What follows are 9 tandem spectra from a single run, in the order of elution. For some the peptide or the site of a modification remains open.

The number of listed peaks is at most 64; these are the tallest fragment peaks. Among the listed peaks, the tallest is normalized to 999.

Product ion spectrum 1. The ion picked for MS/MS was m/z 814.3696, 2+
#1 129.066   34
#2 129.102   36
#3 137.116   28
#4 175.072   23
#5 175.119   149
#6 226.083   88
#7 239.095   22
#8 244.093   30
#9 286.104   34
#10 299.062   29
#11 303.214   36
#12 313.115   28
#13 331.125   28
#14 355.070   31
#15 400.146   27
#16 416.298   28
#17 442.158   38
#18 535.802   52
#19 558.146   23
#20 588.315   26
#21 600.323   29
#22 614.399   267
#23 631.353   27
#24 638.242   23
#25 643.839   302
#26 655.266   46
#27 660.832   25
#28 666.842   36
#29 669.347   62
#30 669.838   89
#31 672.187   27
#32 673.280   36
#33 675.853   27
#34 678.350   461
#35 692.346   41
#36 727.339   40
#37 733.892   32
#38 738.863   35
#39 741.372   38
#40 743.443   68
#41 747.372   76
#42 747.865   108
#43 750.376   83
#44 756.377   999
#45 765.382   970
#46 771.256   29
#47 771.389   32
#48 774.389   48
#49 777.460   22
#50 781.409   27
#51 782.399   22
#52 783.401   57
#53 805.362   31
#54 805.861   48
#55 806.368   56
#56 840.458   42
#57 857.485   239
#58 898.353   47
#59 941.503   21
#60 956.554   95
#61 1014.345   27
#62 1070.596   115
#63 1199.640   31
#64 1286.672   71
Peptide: SSS[+79.9663]SENVNEPTLKR [99%]
Order not shown by the fragments: P10-T11
Matched peaks: 175.072 b2 | 175.119 y1 | 244.093 b3-H3PO4 | 303.214 y2 | 331.125 b4-H3PO4 | 416.298 y3 | 535.802 y9^2 | 558.146 b5 | 600.323 y10^2 | 614.399 y5 | 643.839 y11^2 | 672.187 b6 | 673.280 b7-H3PO4 | 678.350 y12-H3PO4^2 | 727.339 y12^2 | 743.443 y6 | 765.382 parent-H3PO4^2 | 771.256 b7 | 805.362 parent-H2O^2 | 805.861 parent-NH3^2 | 806.368 parent-NH3^2 13C | 840.458 y7-NH3 | 857.485 y7 | 956.554 y8 | 1014.345 b9 | 1070.596 y9 | 1199.640 y10 | 1286.672 y11

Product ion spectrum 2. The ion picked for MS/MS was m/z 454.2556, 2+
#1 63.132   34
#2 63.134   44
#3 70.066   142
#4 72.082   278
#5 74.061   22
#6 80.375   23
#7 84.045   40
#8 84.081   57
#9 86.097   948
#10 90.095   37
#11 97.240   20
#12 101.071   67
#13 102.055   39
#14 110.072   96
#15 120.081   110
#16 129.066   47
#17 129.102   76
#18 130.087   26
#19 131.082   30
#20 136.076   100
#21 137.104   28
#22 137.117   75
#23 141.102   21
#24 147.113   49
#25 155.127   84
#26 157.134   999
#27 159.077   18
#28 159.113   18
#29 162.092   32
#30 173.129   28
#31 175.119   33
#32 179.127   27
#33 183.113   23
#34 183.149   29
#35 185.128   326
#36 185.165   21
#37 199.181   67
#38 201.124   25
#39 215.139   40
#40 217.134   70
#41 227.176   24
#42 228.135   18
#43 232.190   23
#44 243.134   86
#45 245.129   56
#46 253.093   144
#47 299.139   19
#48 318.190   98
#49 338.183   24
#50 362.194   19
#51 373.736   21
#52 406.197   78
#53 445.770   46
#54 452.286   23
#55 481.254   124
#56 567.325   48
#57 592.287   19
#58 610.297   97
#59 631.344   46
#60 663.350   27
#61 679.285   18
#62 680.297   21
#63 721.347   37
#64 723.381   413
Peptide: AILEYYK[+8.0142] [99%]
Order not shown by the fragments: A1-I2
Matched peaks: 84.045 imm. E-H2O | 86.097 imm. L/I | 102.055 imm. E | 136.076 imm. Y | 137.117 y1-H2O | 155.127 y1 | 157.134 a2 | 185.128 b2 | 199.181 internal IL-CO | 215.139 internal LE-CO | 227.176 internal IL | 243.134 internal LE | 318.190 y2 | 362.194 y5^2 | 406.197 internal LEY | 481.254 y3 | 592.287 y4-H2O | 610.297 y4 | 723.381 y5

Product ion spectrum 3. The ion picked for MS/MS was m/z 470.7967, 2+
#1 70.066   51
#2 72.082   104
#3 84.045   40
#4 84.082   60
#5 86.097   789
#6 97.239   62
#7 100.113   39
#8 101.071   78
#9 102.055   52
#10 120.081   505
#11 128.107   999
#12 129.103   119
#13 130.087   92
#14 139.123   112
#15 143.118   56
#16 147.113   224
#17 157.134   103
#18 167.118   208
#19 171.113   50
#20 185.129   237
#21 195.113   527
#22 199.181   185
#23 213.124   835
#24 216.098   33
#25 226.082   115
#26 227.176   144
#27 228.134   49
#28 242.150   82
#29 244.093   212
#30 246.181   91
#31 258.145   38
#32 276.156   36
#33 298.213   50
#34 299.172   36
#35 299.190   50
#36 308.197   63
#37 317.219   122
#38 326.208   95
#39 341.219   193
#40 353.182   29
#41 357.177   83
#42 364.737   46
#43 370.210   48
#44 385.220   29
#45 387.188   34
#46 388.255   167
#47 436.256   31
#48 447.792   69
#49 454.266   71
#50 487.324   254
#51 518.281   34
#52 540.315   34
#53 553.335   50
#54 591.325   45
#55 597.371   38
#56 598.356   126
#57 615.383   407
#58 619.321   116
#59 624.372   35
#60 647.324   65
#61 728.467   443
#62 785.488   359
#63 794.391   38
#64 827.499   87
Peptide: [+42.0106]-IGLQVAAVK [80%]
Matched peaks: 72.082 imm. V | 84.045 imm. Q-NH3 | 84.082 imm. K-NH3 | 86.097 imm. L/I | 101.071 imm. Q | 128.107 a1 | 129.103 y1-H2O | 130.087 y1-NH3 | 143.118 internal GL-CO | 147.113 y1 | 171.113 internal GL | 185.129 a2 | 195.113 b2-H2O | 213.124 b2 | 228.134 internal QV | 242.150 internal LQ | 246.181 y2 | 298.213 a3 | 299.172 internal GLQ | 308.197 y6^2 | 317.219 y3 | 326.208 b3 | 341.219 internal LQV | 364.737 y7^2 | 370.210 internal QVAA | 388.255 y4 | 436.256 b4-H2O | 454.266 b4 | 487.324 y5 | 553.335 b5 | 598.356 y6-NH3 | 615.383 y6 | 624.372 b6 | 728.467 y7 | 785.488 y8

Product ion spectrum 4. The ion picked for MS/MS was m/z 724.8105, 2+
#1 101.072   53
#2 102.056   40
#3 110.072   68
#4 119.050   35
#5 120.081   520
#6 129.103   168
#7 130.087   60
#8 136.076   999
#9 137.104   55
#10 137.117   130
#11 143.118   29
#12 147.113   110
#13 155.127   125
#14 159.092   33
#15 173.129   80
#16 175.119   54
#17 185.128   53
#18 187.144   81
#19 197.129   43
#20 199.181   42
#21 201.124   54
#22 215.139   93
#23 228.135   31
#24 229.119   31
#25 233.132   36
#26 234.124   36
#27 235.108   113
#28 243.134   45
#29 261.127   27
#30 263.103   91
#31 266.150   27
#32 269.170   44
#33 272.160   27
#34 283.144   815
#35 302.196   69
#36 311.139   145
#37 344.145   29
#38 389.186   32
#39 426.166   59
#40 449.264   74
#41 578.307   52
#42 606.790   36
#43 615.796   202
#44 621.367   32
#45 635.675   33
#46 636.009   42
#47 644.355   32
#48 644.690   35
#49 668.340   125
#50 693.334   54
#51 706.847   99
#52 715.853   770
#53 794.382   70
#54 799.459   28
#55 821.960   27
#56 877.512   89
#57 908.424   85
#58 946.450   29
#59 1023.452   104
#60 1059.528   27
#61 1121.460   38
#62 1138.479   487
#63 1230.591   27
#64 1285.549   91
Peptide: YFDDNTDEFFK[+8.0142] [99%]
Order not shown by the fragments: none
Matched peaks: 102.056 imm. E | 120.081 imm. F | 136.076 imm. Y | 137.117 y1-H2O | 155.127 y1 | 235.108 internal FD-CO | 263.103 internal FD | 283.144 a2 | 302.196 y2 | 311.139 b2 | 389.186 y6-NH3^2 | 426.166 b3 | 449.264 y3 | 578.307 y4 | 693.334 y5 | 794.382 y6 | 908.424 y7 | 1023.452 y8 | 1121.460 y9-NH3 | 1138.479 y9 | 1285.549 y10

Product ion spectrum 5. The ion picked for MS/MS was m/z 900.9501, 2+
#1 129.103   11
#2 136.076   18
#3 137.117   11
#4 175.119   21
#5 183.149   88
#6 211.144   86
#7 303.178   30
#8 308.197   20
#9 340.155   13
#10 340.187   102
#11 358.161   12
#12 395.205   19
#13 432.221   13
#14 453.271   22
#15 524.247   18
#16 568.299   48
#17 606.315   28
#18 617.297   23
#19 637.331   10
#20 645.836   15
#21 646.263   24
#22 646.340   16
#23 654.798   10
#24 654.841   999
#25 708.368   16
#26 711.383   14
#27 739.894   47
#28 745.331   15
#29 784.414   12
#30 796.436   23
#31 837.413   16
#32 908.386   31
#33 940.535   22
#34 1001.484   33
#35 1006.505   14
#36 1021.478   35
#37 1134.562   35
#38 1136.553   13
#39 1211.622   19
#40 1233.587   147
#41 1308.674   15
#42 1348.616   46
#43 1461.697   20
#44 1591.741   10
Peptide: [+26.0157]-ALELDPNNAEAIEGYR [85%]
Order not shown by the fragments: A1-L2, P6-A9, G14-Y15
Matched peaks: 136.076 imm. Y | 175.119 y1 | 183.149 a2 | 211.144 b2 | 340.187 b3 | 358.161 internal ELD | 395.205 y3 | 453.271 b4 | 524.247 y4 | 568.299 b5 | 617.297 y11^2 | 637.331 y5 | 708.368 y6 | 837.413 y7 | 1233.587 y11 | 1348.616 y12 | 1461.697 y13

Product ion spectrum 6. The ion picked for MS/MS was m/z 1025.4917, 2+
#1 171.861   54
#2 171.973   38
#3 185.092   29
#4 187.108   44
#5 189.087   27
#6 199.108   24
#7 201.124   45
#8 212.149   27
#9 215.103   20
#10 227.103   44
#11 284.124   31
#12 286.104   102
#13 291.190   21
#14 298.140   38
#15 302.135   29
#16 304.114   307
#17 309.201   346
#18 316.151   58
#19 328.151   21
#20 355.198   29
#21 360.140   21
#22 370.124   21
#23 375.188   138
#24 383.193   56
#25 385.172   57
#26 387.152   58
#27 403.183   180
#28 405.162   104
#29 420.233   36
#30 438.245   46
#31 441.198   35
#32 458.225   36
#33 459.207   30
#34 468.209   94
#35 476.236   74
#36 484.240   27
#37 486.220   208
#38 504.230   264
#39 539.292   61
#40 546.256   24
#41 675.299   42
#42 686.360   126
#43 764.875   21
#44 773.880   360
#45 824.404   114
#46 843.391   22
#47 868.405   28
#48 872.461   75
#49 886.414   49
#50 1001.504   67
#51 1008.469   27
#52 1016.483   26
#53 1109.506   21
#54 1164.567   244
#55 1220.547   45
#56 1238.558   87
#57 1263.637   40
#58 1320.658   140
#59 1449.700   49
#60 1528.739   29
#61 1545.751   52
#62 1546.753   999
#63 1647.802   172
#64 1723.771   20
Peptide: TSDVTPEGVYESVFTEPGK[+8.0142] [99%]
Order not shown by the fragments: T1-S2, S12-V13, G18-K19
Matched peaks: 187.108 internal SV | 189.087 b2 | 199.108 internal TP | 201.124 internal VT | 212.149 y2 | 215.103 internal DV | 227.103 internal PE | 284.124 internal PEG | 286.104 b3-H2O | 291.190 y3-H2O | 298.140 internal DVT-H2O | 302.135 internal SDV | 304.114 b3 | 309.201 y3 | 316.151 internal DVT | 328.151 internal TPE | 375.188 a4 | 383.193 internal PEGV | 385.172 b4-H2O | 403.183 b4 | 420.233 y4-H2O | 438.245 y4 | 476.236 a5 | 486.220 b5-H2O | 504.230 b5 | 539.292 y5 | 546.256 internal PEGVY | 675.299 internal PEGVYE | 686.360 y6 | 764.875 y14-H2O^2 | 773.880 y14^2 | 824.404 y15^2 | 868.405 b9-H2O | 872.461 y8 | 886.414 b9 | 1001.504 y9 | 1016.483 parent-H2O^2 | 1164.567 y10 | 1263.637 y11 | 1320.658 y12 | 1449.700 y13 | 1528.739 y14-H2O | 1546.753 y14 | 1647.802 y15 | 1723.771 b16-H2O

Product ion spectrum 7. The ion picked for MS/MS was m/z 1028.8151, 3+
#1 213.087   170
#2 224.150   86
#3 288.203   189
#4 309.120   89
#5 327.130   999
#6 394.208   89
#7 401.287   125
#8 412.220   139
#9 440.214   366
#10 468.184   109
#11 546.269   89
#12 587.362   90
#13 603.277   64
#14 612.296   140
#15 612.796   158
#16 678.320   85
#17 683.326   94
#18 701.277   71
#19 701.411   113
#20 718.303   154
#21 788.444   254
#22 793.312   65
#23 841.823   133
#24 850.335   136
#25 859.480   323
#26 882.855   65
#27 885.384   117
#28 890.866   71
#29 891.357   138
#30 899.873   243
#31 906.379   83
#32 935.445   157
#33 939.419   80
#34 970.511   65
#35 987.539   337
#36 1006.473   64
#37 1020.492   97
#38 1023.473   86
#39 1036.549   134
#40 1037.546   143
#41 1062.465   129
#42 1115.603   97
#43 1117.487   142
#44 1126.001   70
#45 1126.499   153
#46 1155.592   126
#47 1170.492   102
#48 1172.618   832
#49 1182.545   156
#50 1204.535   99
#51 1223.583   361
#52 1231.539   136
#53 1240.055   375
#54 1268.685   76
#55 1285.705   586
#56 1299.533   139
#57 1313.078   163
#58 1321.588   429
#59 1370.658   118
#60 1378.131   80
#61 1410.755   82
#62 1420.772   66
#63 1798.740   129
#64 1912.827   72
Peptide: TDHDPLC[+125.0477]TYEGDNNVLGQQASNWLLR [90%]
Order not shown by the fragments: T1-V15, L25-R26
Matched peaks: 288.203 y2 | 401.287 y3 | 587.362 y4 | 701.411 y5 | 788.444 y6 | 841.823 b14-H2O^2 | 859.480 y7 | 891.357 b15-H2O^2 | 970.511 y8-NH3 | 987.539 y8 | 1115.603 y9 | 1155.592 y10-NH3 | 1172.618 y10 | 1268.685 y11-NH3 | 1285.705 y11

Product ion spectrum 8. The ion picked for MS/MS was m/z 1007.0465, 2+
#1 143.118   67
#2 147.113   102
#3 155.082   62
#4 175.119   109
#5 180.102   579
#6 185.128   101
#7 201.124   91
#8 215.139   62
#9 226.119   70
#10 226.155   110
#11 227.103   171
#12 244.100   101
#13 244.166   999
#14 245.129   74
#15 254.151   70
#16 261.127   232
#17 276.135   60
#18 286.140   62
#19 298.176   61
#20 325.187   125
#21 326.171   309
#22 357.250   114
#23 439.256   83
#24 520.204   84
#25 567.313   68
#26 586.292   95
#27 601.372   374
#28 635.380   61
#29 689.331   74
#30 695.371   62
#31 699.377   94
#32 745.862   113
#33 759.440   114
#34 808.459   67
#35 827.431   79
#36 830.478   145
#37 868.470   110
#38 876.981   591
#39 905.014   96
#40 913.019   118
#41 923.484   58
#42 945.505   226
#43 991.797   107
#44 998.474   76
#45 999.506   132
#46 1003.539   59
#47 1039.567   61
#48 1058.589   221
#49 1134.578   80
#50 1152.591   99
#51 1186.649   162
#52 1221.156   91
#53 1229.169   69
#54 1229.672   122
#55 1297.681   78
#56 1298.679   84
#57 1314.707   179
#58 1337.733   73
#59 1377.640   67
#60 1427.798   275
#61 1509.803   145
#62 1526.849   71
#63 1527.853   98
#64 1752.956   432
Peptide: LM[+15.9949]PQ[+0.9840]VLQQLDAGTPFIPK [95%]
Order not shown by the fragments: L1-M2, P3-Q4, G12-T13, P14-F15
Matched peaks: 147.113 y1 | 226.155 y2-H2O | 227.103 internal PQ[+0.9840] | 244.166 y2 | 245.129 internal PF | 261.127 b2 | 326.171 internal PQ[+0.9840]V | 357.250 y3 | 439.256 internal PQ[+0.9840]VL | 567.313 internal PQ[+0.9840]VLQ | 586.292 b5 | 601.372 y5 | 635.380 b6-CH4SO | 695.371 internal PQ[+0.9840]VLQQ | 699.377 b6 | 759.440 y7 | 827.431 b7 | 830.478 y8 | 868.470 y16-NH3^2 | 876.981 y16^2 | 945.505 y9 | 1058.589 y10 | 1186.649 y11 | 1297.681 y12-NH3 | 1298.679 y12-NH3 13C | 1314.707 y12 | 1427.798 y13 | 1526.849 y14 | 1527.853 y14 13C | 1752.956 y16

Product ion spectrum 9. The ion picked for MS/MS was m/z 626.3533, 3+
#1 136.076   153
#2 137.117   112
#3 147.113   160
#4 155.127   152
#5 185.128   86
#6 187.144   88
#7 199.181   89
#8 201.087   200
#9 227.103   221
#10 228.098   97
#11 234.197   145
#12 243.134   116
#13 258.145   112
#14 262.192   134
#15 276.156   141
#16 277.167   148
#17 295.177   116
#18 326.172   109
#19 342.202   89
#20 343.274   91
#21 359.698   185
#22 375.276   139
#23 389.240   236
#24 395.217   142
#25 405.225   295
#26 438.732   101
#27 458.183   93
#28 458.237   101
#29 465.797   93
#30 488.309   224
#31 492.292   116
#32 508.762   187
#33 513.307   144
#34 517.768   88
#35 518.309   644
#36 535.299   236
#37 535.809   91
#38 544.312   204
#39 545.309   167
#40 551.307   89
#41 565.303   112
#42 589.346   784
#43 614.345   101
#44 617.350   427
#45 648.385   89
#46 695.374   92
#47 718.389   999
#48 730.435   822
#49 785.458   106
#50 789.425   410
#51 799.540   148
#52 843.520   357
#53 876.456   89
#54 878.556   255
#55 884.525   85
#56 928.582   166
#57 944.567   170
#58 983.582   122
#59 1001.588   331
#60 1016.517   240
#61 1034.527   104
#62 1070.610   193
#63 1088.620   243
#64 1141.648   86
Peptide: [+26.0157]-HLGAIAEASGTLLEVLEK [45%]
Matched peaks: 147.113 y1 | 185.128 internal AI | 201.087 internal AE | 243.134 internal LE | 258.145 y2-H2O | 276.156 y2 | 277.167 b2 | 295.177 b6^2 | 342.202 internal LEV | 359.698 b7^2 | 389.240 y3 | 395.217 b8^2 | 405.225 b4 | 438.732 b9^2 | 458.237 b10-H2O^2 | 488.309 y4 | 492.292 y9-H2O^2 | 508.762 b11-H2O^2 | 517.768 b11^2 | 518.309 b5 | 535.809 y10-H2O^2 | 565.303 b12-H2O^2 | 589.346 b6 | 617.350 y5 | 695.374 b14^2 | 718.389 b7 | 730.435 y6 | 789.425 b8 | 843.520 y7 | 876.456 b9 | 944.567 y8 | 983.582 y9-H2O | 1001.588 y9 | 1016.517 b11-H2O | 1034.527 b11 | 1070.610 y10-H2O | 1088.620 y10 | 1141.648 y11-H2O

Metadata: In terms of species, the sample is from Drosophila melanogaster. Experimental condition: strain: S2R+; material: cells; silac mix: Hakai knockdown (heavy) vs lacZ control knockdown (light), forward. For digestion, trypsin was used. How were the spectra acquired? On Q Exactive Plus, using HCD.